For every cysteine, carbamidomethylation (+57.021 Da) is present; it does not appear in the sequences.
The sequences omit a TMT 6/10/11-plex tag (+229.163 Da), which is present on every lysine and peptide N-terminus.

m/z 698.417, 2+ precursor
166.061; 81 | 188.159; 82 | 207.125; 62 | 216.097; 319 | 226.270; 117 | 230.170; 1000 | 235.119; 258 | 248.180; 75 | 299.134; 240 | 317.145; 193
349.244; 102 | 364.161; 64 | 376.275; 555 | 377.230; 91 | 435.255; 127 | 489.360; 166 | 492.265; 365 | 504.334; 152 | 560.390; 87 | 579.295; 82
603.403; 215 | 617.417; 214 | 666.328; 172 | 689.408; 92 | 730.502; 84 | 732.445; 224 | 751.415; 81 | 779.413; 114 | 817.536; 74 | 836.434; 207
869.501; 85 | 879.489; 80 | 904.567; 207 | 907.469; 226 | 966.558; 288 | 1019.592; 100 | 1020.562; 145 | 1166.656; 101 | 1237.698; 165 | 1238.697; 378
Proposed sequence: FDSSLGALK
Certainty: secure
Theoretical neutral mass: 1394.8175 Da
Intensity explained: 53%
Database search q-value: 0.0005
From protein: Centromere-associated protein E (CENPE, Q02224)
Protein positions: 857-865
Marked peaks:
* 376.275 = y(1)
* 489.360 = y(2)
* 617.417 = y(4)
* 730.502 = y(5)
* 817.536 = y(6)
* 904.567 = y(7)
* 1019.592 = y(8)
* 492.265 = b(2)
* 579.295 = b(3)
* 666.328 = b(4)
* 779.413 = b(5)
* 836.434 = b(6)
* 907.469 = b(7)
* 1020.562 = b(8)
* 349.244 = a(1)
* 751.415 = a(5)
* 689.408 = precursor-H2O++
* 230.170 = tag ion

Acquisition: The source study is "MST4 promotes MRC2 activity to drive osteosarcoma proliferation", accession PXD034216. Species sampled: Homo sapiens. Digestion protease: trypsin. The measurements used Orbitrap Fusion as the mass spectrometer and HCD for fragmentation.